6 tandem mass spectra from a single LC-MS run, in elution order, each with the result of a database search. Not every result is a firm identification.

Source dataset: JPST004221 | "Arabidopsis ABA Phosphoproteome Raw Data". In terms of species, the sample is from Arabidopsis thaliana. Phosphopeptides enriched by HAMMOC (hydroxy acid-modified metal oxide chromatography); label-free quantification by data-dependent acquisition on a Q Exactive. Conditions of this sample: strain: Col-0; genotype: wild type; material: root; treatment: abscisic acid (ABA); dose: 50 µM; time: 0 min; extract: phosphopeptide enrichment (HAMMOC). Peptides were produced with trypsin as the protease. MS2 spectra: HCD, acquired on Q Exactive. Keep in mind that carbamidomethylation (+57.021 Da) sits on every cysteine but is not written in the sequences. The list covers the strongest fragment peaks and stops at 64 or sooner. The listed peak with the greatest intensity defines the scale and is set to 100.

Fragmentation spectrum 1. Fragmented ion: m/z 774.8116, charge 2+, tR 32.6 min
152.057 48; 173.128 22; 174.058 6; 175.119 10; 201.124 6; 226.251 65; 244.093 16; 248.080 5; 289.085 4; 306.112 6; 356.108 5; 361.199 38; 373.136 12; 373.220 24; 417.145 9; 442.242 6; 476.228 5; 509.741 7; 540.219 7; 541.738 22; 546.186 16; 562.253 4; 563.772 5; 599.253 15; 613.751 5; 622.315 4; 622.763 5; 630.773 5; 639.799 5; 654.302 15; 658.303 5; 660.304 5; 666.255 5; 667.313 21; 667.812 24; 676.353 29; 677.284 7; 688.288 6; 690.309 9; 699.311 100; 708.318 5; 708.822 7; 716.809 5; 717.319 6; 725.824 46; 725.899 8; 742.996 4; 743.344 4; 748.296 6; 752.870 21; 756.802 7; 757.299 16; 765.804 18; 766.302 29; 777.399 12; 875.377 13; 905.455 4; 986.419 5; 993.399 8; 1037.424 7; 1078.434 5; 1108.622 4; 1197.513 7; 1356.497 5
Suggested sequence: [Acetyl]-MDQEQTPHS[Phospho]PTR, 99%
Elemental formula: C59H94N19O26PS; Backbone bonds with an ion: 9 of 11; Neutral mass: 1547.609 Da
Annotation: 725.824 is precursor-H3PO4^2 | 766.302 is precursor-NH3^2 | 676.353 is y_6-H3PO4 | 373.220 is y_3 | 765.804 is precursor-H2O^2 | 757.299 is y_6-NH3 | 546.186 is b_4 | 875.377 is y_7 | 373.136 is int DQE | 777.399 is y_7-H3PO4 | 175.119 is y_1 | 417.145 is b_3 | 677.284 is y_5 | 540.219 is y_4 | 688.288 is y_11^2 | 442.242 is y_4-H3PO4 | 174.058 is b_1 | 630.773 is y_10^2 | 1356.497 is b_11-H2O | 986.419 is y_8-NH3 | 1078.434 is b_9-H3PO4 | 905.455 is y_8-H3PO4 | 289.085 is b_2

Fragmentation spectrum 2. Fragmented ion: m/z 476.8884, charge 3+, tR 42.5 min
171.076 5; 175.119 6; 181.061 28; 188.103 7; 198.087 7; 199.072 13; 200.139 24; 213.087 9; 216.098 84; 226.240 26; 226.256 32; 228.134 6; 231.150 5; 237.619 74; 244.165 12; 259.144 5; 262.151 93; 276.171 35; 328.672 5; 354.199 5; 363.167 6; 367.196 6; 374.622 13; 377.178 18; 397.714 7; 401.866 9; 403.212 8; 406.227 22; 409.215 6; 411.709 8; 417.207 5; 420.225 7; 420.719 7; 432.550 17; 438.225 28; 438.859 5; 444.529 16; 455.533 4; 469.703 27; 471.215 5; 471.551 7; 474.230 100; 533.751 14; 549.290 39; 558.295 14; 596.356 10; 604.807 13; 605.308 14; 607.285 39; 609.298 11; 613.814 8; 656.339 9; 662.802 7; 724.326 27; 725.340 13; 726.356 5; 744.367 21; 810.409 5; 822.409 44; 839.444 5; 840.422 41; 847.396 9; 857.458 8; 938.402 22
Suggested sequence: SQFKPSS[Phospho]LPDSR, 80%; alternatively SQFKPS[Phospho]SLPDSR, 20%
Same sequence; the site is what is uncertain.
Neutral mass: 1427.643 Da
Annotation (best match): 474.230 is y_4 | 262.151 is y_2 | 216.098 is b_2 | 237.619 is y_4^2 | 840.422 is y_8-H3PO4 | 607.285 is y_10^2 | 276.171 is int FK | 469.703 is y_8^2 | 938.402 is y_8 | 744.367 is b_7-H3PO4 | 377.178 is y_3 | 533.751 is y_9^2 | 558.295 is y_10-H3PO4^2 | 199.072 is b_2-NH3 | 656.339 is y_6-H3PO4 | 213.087 is int PD | 857.458 is b_8-H3PO4 | 420.719 is y_8-H3PO4^2 | 471.551 is precursor-NH3^3+i | 188.103 is a_2 | 198.087 is b_2-H2O | 662.802 is y_11-NH3^2 | 363.167 is b_3 | 175.119 is y_1 | 471.215 is precursor-NH3^3 | 328.672 is y_6-H3PO4^2

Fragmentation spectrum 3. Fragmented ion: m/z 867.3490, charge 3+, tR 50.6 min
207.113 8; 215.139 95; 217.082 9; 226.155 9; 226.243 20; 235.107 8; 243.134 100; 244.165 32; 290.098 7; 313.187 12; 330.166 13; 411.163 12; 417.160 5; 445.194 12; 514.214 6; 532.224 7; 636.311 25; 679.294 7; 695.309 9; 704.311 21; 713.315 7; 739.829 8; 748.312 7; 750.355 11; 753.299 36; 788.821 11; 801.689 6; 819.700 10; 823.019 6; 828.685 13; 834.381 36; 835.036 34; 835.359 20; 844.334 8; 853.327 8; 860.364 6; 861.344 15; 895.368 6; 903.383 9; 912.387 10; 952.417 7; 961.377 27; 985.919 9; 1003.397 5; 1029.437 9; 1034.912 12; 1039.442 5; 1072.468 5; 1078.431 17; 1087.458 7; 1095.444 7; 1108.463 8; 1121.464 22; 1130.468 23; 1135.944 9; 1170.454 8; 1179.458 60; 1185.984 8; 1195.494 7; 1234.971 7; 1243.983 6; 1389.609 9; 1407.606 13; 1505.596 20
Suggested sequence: IESDSFSEEAPTTS[Phospho]SSDNPKS[Phospho]PK, 70%; alternatively IESDSFSEEAPTT[Phospho]SSSDNPKS[Phospho]PK, 10%; alternatively IESDSFSEEAPTTSS[Phospho]SDNPKS[Phospho]PK, 10%; alternatively IESDSFSEEAPT[Phospho]TSSSDNPKS[Phospho]PK, 5%
Same sequence; the site is what is uncertain.
Source protein: Protein TRAUCO (TRO, Q9C8J7); Neutral mass: 2599.025 Da
Annotation (best match): 243.134 is b_2 | 215.139 is a_2 | 1179.458 is y_21^2 | 753.299 is y_13^2 | 244.165 is y_2 | 961.377 is y_17^2 | 636.311 is y_5 | 1130.468 is y_21-H3PO4^2 | 704.311 is y_13-H3PO4^2 | 1505.596 is y_13 | 1078.431 is y_19^2 | 861.344 is precursor-H2O^3 | 1407.606 is y_13-H3PO4 | 330.166 is b_3 | 411.163 is y_3 | 313.187 is y_3-H3PO4 | 445.194 is b_4 | 1034.912 is y_18^2 | 750.355 is y_6 | 788.821 is y_14^2 | 912.387 is y_17-H3PO4^2 | 1135.944 is y_20^2 | 1029.437 is y_19-H3PO4^2 | 985.919 is y_18-H3PO4^2 | 217.082 is int ES | 226.155 is y_2-H2O | 235.107 is int SF | 844.334 is y_15-H2O^2 | 207.113 is int SF-CO | 739.829 is y_14-H3PO4^2 | 1108.463 is y_10-H3PO4 | 1170.454 is y_21-H2O^2 | 952.417 is y_8 | 1095.444 is b_10 | 290.098 is int SDS | 532.224 is b_5 | 748.312 is b_7-H2O | 679.294 is b_6 | 1234.971 is y_22-H2O^2 | 514.214 is b_5-H2O | 1243.983 is y_22^2 | 895.368 is b_8 | 1039.442 is y_9 | 417.160 is int SEEA

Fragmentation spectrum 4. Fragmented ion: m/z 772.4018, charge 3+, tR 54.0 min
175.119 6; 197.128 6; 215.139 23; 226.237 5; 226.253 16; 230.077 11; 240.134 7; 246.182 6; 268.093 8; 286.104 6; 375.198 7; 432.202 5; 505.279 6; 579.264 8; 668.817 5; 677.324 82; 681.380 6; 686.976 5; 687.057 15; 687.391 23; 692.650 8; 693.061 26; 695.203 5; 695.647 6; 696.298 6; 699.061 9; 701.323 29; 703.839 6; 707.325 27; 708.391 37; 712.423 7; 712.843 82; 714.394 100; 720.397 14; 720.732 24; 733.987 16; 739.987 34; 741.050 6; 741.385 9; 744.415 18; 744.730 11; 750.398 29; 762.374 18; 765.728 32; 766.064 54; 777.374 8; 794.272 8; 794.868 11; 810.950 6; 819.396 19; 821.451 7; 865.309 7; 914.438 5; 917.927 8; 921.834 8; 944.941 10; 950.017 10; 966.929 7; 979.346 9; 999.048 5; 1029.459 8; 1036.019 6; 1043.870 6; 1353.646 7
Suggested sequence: DTSIISQAT[Phospho]KDLAVPHSKPVK, 25%; alternatively DTSIIS[Phospho]QATKDLAVPHSKPVK, 20%
Same sequence; the site is what is uncertain.
Neutral mass: 2314.184 Da
Annotation (best match): 712.843 is b_13^2 | 677.324 is b_12^2 | 750.398 is y_13^2 | 762.374 is b_14^2 | 950.017 is y_17^2 | 741.385 is y_13-H2O^2 | 1353.646 is b_12 | 703.839 is b_13-H2O^2 | 286.104 is b_3-H2O | 246.182 is y_2 | 914.438 is b_17-NH3^2 | 668.817 is b_12-NH3^2

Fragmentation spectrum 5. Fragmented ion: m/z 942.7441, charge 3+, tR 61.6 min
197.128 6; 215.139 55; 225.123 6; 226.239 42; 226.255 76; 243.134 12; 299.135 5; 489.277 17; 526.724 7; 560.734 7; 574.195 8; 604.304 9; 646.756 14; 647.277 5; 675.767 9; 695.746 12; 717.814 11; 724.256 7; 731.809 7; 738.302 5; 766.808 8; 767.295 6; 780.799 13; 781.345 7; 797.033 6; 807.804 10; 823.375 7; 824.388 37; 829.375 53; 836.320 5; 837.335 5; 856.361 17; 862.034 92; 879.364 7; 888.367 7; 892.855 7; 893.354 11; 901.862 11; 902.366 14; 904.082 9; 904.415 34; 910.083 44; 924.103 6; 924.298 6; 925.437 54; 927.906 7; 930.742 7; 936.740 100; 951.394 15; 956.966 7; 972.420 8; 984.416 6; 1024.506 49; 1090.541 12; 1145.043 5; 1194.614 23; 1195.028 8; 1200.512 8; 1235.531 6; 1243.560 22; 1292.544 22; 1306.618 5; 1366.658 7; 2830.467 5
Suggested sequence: ELPSNCDRPSHS[Phospho]GDGIVTGYDVASGR, 65%; alternatively ELPSNCDRPS[Phospho]HSGDGIVTGYDVASGR, 30%
Same sequence; the site is what is uncertain.
Neutral mass: 2825.210 Da
Annotation (best match): 936.740 is precursor-H2O^3 | 862.034 is y_24^3 | 215.139 is a_2 | 925.437 is y_9 | 1024.506 is y_10 | 910.083 is precursor-H3PO4^3 | 824.388 is y_8 | 1194.614 is y_12 | 1243.560 is y_24-H3PO4^2 | 1292.544 is y_24^2 | 489.277 is y_5 | 951.394 is b_17^2 | 902.366 is b_16^2+i | 243.134 is b_2 | 893.354 is b_16-NH3^2 | 901.862 is b_16^2 | 807.804 is b_14-H2O^2 | 604.304 is y_6 | 1195.028 is y_23-H3PO4^2 | 574.195 is int PSNCD | 1200.512 is y_22^2 | 972.420 is b_8 | 956.966 is y_19-H3PO4^2 | 1366.658 is y_14 | 892.855 is b_16-H2O^2 | 526.724 is b_9-NH3^2 | 927.906 is y_18^2 | 225.123 is b_2-H2O | 836.320 is b_15-H2O^2 | 299.135 is int PSN

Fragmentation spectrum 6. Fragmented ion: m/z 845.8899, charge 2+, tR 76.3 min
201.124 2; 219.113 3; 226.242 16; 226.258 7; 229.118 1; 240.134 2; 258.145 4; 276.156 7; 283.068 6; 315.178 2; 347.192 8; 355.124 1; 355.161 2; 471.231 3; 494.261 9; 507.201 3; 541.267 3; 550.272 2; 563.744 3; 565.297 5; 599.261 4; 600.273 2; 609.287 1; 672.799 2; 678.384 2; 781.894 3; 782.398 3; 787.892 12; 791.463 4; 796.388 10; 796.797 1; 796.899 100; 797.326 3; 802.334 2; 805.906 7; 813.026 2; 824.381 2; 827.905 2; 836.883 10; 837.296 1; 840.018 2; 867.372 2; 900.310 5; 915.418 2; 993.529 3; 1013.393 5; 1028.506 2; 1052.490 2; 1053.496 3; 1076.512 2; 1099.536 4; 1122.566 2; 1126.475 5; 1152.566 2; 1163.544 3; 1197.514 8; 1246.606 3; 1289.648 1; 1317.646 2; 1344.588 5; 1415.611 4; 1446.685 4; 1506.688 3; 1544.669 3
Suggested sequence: TGRS[Phospho]SESDLLAFAEK, 50%; alternatively TGRSS[Phospho]ESDLLAFAEK, 45%
Same sequence; the site is what is uncertain.
Neutral mass: 1689.765 Da
Annotation (best match): 796.899 is precursor-H3PO4^2 | 836.883 is precursor-H2O^2 | 494.261 is y_4 | 1197.514 is b_11 | 347.192 is y_3 | 276.156 is y_2 | 565.297 is y_5 | 900.310 is b_8 | 1013.393 is b_9 | 1126.475 is b_10 | 1344.588 is b_12 | 1099.536 is b_11-H3PO4 | 599.261 is b_11^2 | 258.145 is y_2-H2O | 1415.611 is b_13 | 1446.685 is b_14-H3PO4 | 791.463 is y_7 | 1544.669 is b_14 | 993.529 is y_9 | 563.744 is b_10^2 | 471.231 is b_5-H3PO4 | 1246.606 is b_12-H3PO4 | 507.201 is b_9^2 | 219.113 is int AF | 1317.646 is b_13-H3PO4 | 600.273 is b_6-H3PO4 | 802.334 is b_8-H3PO4 | 201.124 is int DL-CO | 678.384 is y_6 | 550.272 is b_11-H3PO4^2 | 1028.506 is b_10-H3PO4 | 915.418 is b_9-H3PO4 | 672.799 is b_12^2 | 1122.566 is y_10 | 315.178 is b_3 | 229.118 is int DL